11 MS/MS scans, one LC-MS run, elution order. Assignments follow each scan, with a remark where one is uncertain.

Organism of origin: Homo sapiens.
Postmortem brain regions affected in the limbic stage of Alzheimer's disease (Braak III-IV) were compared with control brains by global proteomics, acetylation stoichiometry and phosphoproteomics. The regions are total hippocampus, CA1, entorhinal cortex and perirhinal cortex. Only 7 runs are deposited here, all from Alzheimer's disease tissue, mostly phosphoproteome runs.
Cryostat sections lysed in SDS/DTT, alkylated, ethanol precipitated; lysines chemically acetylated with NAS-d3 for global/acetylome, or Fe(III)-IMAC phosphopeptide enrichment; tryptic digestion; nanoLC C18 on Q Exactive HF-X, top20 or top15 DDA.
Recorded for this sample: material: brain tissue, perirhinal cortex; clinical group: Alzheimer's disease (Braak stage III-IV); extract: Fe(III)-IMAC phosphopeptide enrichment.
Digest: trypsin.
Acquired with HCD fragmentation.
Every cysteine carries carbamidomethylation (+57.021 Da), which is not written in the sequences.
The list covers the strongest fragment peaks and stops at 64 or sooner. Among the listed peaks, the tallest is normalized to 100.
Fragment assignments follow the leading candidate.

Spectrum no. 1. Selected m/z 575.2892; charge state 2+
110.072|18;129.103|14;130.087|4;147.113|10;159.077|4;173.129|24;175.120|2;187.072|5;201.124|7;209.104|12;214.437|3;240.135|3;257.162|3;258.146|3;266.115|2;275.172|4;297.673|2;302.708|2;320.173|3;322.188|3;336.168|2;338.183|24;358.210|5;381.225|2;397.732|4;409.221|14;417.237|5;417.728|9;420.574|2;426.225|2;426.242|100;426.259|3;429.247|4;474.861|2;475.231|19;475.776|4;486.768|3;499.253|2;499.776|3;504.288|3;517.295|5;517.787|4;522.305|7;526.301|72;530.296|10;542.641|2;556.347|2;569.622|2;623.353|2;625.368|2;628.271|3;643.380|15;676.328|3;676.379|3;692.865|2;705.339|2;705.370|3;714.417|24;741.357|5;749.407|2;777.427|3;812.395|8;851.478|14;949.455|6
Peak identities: y1 = 147.113; y2 = 275.172; y5 = 628.271; y6 = 741.357; y7 = 812.395; y8 = 949.455; y8++ = 475.231; b2 = 201.124; b3 = 338.183; b4 = 409.221; b5 = 522.305; b6 = 623.353; y1-H2O = 129.103; y1-NH3 = 130.087; y2-H2O = 257.162; y2-NH3 = 258.146; y3-H3PO4 = 358.210; y4-H3PO4 = 429.247; y5-H3PO4 = 530.296; y6-H3PO4 = 643.380; y7-H3PO4 = 714.417; y8-H3PO4 = 851.478; y8-H3PO4++ = 426.242; y9-H3PO4++ = 475.776; b3-H2O = 320.173; b7-H2O = 676.379; b8-H3PO4 = 777.427; a2 = 173.129; a4 = 381.225; prec-H3PO4++ = 526.301; internal HA = 209.104; internal HAI = 322.188; immonium H = 110.072
Best match: TVHAITAT(ph)QK
How sure: very strong, 98%
Mods: phosphorylation on T8
Observed mass: 1148.564 Da
Residues whose order the peaks leave open: T1-V2, A7-T8

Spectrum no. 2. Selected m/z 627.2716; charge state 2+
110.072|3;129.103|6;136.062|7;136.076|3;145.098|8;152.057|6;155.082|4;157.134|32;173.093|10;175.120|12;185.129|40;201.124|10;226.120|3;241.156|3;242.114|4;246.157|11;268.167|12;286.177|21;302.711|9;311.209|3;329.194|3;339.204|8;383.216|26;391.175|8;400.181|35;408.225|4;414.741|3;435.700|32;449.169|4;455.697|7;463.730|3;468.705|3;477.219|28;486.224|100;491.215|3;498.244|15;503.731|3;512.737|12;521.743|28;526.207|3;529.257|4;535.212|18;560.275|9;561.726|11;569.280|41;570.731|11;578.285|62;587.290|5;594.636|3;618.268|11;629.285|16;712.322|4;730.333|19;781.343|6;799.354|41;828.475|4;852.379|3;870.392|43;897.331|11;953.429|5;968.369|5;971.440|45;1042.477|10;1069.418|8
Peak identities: y1 = 175.120; y2 = 246.157; y3 = 383.216; y4 = 498.244; y5 = 629.285; y6 = 730.333; y7 = 897.331; y7++ = 449.169; y8 = 968.369; y9 = 1069.418; y9++ = 535.212; y10++ = 570.731; b2 = 185.129; b3 = 286.177; y6-H2O = 712.322; y7-H3PO4 = 799.354; y7-H3PO4++ = 400.181; y8-H3PO4 = 870.392; y8-H3PO4++ = 435.700; y9-H3PO4 = 971.440; y9-H3PO4++ = 486.224; y9-H2O++ = 526.207; y10-H3PO4 = 1042.477; y10-H3PO4++ = 521.743; y10-H2O++ = 561.726; b3-H2O = 268.167; b4-H2O = 339.204; a2 = 157.134; prec-H3PO4++ = 578.285; prec-H2O++ = 618.268; internal AT-CO = 145.098; internal AT-H2O = 155.082; internal AT = 173.093; immonium H = 110.072
Best match: LATAS(ph)TMDHAR
How sure: very strong, 98%
Mods: phosphorylation on S5
Observed mass: 1252.529 Da
Residues whose order the peaks leave open: none

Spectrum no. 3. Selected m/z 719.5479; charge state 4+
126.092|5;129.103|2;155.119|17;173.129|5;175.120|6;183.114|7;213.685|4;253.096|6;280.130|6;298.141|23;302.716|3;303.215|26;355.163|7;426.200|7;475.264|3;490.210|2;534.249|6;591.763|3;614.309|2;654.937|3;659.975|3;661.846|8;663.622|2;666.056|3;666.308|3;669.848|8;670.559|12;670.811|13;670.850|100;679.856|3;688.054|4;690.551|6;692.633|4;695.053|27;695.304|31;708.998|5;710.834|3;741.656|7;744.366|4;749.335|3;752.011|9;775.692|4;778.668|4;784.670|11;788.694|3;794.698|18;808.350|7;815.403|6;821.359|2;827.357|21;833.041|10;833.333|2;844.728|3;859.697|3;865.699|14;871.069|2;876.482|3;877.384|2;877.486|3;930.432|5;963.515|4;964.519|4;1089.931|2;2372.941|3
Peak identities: y1 = 175.120; y2 = 303.215; y4 = 475.264; y7 = 744.366; y8 = 815.403; y9 = 930.432; y10++ = 534.249; y11++ = 591.763; y14++ = 749.335; y18+++ = 663.622; y19+++ = 692.633; y20+++ = 741.656; y21+++ = 784.670; y22+++ = 808.350; y23+++ = 827.357; y24+++ = 865.699; b2-H3PO4 = 183.114; b3-H3PO4 = 298.141; b4-H3PO4 = 355.163; b5-H3PO4 = 426.200; a2 = 253.096; prec-H3PO4++++ = 695.053; prec-H3PO4++++ isotope = 695.304
Best match: S(ph)LDGAEFSRPAS(ph)VSEN(deam)HDAGPDGDKR
How sure: strong, 90%
Mods: phosphorylation on S1, phosphorylation on S12 and deamidation on N16
Observed mass: 2874.162 Da
Residues whose order the peaks leave open: S1-L2, R9-S12, V13-E15, G20-D22, G23-D24

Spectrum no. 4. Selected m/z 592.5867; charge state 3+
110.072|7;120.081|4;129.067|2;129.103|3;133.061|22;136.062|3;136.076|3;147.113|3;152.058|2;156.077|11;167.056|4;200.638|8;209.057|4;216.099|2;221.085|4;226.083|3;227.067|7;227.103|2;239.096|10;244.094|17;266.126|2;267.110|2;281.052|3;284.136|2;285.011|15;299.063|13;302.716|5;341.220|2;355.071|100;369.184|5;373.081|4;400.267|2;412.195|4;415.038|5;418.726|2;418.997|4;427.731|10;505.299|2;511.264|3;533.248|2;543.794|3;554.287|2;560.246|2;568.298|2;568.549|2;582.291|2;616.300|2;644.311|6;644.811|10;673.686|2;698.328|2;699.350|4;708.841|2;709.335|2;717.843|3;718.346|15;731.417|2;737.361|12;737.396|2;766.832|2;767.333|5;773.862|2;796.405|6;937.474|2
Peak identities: y1 = 156.077; y2 = 284.136; y3 = 412.195; y4 = 511.264; y6 = 737.361; y6++ = 369.184; y8 = 937.474; y13++ = 766.832; b2 = 244.094; y2-H2O = 266.126; y2-NH3 = 267.110; y12-H3PO4++ = 644.311; y13-H3PO4++ = 717.843; b2-H2O = 226.083; b2-NH3 = 227.067; a2 = 216.099; internal PEVQQ = 582.291; immonium H = 110.072; immonium F = 120.081
Best match: DQFGS(ph)SHSLPEVQQH
How sure: weak, 50%
Also possible: DQFGSS(ph)HSLPEVQQH [very weak, 35%]; DQFGSSHS(ph)LPEVQQH [very weak, 10%]
Observed mass: 1774.738 Da

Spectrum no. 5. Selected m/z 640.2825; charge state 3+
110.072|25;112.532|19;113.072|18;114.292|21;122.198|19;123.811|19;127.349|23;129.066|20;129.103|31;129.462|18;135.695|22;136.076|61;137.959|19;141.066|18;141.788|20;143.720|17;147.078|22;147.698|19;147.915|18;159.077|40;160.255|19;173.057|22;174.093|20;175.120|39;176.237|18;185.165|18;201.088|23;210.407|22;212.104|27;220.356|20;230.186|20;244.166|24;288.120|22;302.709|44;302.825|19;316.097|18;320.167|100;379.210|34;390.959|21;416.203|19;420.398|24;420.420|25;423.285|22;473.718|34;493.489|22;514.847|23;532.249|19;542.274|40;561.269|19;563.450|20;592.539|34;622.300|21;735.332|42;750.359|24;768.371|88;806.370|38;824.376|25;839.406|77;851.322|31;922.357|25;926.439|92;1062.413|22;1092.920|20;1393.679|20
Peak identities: y1 = 175.120; y3 = 379.210; y4 = 542.274; y5++ = 320.167; y6 = 768.371; y7 = 839.406; y8 = 926.439; y13 = 1393.679; b8 = 851.322; b9 = 922.357; y5-NH3 = 622.300; y6-H2O = 750.359; b9-H3PO4 = 824.376; b11-H2O = 1062.413; a2 = 147.078; internal SAE = 288.120; immonium Y = 136.076
Best match: SSSS(ph)PPIDAASAEPYGFR
How sure: weak, 50%
Also possible: S(ph)SSSPPIDAASAEPYGFR [very weak, 20%]; SSS(ph)SPPIDAASAEPYGFR [very weak, 15%]; SS(ph)SSPPIDAASAEPYGFR [very weak, 10%]
Observed mass: 1917.826 Da

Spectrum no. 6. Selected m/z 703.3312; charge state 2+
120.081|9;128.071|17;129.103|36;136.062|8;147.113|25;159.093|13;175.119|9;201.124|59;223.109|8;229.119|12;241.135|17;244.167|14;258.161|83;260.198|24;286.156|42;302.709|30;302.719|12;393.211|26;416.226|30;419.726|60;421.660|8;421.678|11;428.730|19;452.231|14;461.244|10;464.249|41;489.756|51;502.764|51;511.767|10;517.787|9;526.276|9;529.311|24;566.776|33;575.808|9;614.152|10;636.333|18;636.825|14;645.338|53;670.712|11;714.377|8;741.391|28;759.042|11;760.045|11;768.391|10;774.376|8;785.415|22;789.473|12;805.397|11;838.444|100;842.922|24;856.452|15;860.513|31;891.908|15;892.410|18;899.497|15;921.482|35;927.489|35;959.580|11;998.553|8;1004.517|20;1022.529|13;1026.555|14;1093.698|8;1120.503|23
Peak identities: y1 = 175.119; y4 = 416.226; y5 = 529.311; y7 = 741.391; y8 = 838.444; y8++ = 419.726; y10 = 1120.503; b2 = 286.156; y9-H3PO4 = 921.482; y9-H3PO4++ = 461.244; y10-H3PO4 = 1022.529; y10-H3PO4++ = 511.767; a2 = 258.161; immonium W = 159.093
Best match: WVTT(ph)PPDIPGSR
How sure: very strong, 99%
Mods: phosphorylation on T4
Observed mass: 1404.648 Da
Residues whose order the peaks leave open: W1-V2, T3-T4, P6-D7, P9-S11

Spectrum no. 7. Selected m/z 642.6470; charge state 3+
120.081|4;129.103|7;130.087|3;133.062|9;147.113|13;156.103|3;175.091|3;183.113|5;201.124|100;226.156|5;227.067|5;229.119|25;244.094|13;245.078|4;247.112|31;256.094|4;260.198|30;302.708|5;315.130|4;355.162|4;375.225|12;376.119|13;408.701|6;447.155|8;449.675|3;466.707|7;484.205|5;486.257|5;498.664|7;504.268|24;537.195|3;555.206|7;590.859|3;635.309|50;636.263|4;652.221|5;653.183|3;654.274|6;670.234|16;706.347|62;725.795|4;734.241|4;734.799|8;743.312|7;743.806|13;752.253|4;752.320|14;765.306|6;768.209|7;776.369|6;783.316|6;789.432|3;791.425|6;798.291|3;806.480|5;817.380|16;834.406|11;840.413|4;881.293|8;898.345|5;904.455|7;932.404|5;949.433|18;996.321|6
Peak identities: y2 = 247.112; b2 = 226.156; b7 = 789.432; b8 = 904.455; b15++ = 840.413; b8-H3PO4 = 806.480; b15-H3PO4++ = 791.425
Best match: KPS(ph)LIGLDPEQGHLNPM
How sure: weak, 55%
Observed mass: 1924.919 Da

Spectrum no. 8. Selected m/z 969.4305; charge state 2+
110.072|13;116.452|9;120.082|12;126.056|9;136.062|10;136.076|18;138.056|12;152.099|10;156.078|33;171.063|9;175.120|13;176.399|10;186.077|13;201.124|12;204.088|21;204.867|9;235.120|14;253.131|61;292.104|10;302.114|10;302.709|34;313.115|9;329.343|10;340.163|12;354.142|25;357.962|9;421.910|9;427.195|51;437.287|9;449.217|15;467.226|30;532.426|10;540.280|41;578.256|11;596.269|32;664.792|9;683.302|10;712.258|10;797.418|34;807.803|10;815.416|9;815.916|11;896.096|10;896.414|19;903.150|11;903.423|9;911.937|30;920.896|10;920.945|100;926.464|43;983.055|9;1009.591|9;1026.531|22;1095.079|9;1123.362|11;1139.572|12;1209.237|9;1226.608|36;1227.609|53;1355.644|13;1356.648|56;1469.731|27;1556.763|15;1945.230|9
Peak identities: y1 = 156.078; y2 = 253.131; y3 = 340.163; y4 = 427.195; y5 = 540.280; y8 = 797.418; y9 = 926.464; y11 = 1139.572; y12 = 1226.608; y13 = 1355.644; b7 = 712.258; y2-H2O = 235.120; immonium H = 110.072; y12 isotope = 1227.609
Best match: S(ph)SAGSLESNVEGSIISSPH
How sure: weak, 60%
Also possible: SSAGS(ph)LESNVEGSIISSPH [very weak, 30%]; SS(ph)AGSLESNVEGSIISSPH [very weak, 10%]
Observed mass: 1936.846 Da

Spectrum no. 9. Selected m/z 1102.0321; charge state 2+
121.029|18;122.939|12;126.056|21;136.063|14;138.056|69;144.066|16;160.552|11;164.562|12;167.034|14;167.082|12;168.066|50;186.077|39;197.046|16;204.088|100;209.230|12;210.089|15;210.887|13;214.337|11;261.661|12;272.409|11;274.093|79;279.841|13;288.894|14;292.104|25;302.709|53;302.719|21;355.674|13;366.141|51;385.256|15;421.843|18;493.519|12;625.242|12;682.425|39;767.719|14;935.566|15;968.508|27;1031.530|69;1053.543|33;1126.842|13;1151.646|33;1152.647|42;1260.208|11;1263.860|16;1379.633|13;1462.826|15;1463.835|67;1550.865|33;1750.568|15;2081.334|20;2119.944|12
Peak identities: y3 = 385.256; y6 = 682.425; y9 = 935.566; y11 = 1151.646; y14 = 1462.826; y11 isotope = 1152.647
Best match: TSPCQS(ph)PTISEGPVPSLPIR
How sure: weak, 50%
Also possible: TS(ph)PCQSPTISEGPVPSLPIR [very weak, 20%]; T(ph)SPCQSPTISEGPVPSLPIR [very weak, 10%]
Observed mass: 2202.050 Da

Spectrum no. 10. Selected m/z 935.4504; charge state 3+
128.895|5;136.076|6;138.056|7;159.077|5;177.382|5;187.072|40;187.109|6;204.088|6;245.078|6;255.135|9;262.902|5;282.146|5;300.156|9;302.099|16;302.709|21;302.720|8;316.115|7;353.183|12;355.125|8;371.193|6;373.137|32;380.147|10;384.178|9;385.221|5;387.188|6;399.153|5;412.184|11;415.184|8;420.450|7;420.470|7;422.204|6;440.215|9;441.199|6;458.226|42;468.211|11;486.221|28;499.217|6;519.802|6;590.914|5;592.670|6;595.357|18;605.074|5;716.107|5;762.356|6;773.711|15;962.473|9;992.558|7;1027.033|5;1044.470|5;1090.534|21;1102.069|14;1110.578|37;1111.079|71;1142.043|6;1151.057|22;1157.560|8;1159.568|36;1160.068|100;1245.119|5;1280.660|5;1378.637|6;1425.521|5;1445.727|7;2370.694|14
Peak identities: y3 = 385.221; y5 = 595.357; y6 = 762.356; y8 = 962.473; y10 = 1090.534; y14 = 1445.727; y22++ = 1159.568; b2 = 187.072; b3 = 316.115; b4 = 373.137; b5 = 486.221; y10-H3PO4 = 992.558; y22-H3PO4++ = 1110.578; y22-NH3++ = 1151.057; b4-H2O = 355.125; b5-H2O = 468.211; a2 = 159.077; a5 = 458.226; internal EGL-H2O = 282.146; internal EGL = 300.156; internal DEG = 302.099; internal PANE = 412.184; internal DEGL = 415.184; internal PANES = 499.217; y22-H3PO4++ isotope = 1111.079; y22++ isotope = 1160.068
Best match: ADEGLPANESFLNGNLAGASLS(ph)PLHTK selected as M+1
How sure: moderate, 70%
Also possible: ADEGLPANESFLN(deam)GNLAGASLS(ph)PLHTK [very weak, 15%]
Observed mass: 2803.329 Da (M+1 peak)

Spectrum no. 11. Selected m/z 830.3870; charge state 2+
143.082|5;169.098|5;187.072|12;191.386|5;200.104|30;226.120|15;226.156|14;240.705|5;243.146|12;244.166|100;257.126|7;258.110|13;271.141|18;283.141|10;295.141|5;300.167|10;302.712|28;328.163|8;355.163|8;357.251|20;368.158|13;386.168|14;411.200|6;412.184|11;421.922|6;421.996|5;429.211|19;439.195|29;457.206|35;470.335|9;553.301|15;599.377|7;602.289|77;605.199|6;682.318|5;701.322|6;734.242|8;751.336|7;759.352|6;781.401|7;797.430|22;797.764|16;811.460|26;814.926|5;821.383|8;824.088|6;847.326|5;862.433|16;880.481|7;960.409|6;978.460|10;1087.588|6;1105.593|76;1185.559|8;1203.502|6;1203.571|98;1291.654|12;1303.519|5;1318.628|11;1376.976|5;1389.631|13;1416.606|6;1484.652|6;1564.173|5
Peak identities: y2 = 244.166; y3 = 357.251; y4 = 470.335; y5 = 599.377; y7 = 811.460; y8 = 978.460; y10 = 1203.571; y10++ = 602.289; y12 = 1389.631; y14++ = 759.352; b2 = 143.082; b3 = 200.104; b4 = 271.141; b5 = 328.163; b6 = 457.206; b8 = 682.318; b13 = 1303.519; b14 = 1416.606; y2-H2O = 226.156; y8-H3PO4 = 880.481; y10-H3PO4 = 1105.593; y10-H2O = 1185.559; y10-H3PO4++ = 553.301; y12-H3PO4 = 1291.654; b6-H2O = 439.195; b9-H3PO4 = 751.336; b14-H3PO4 = 1318.628; a4 = 243.146; a5 = 300.167; a6 = 429.211; prec-H3PO4++ = 781.401; prec-H2O++ = 821.383; internal GE = 187.072; internal PQ = 226.120; internal AGAG = 257.126; internal AGE = 258.110; internal EPQ = 355.163; internal GEPQ = 412.184; internal PQS(ph)PD = 605.199; internal PQS(ph)PDE = 734.242
Best match: AAGAGEPQS(ph)PDELLPK
How sure: very strong, 99%
Mods: phosphorylation on S9
Observed mass: 1658.759 Da
Residues whose order the peaks leave open: P7-Q8, P10-D11, P15-K16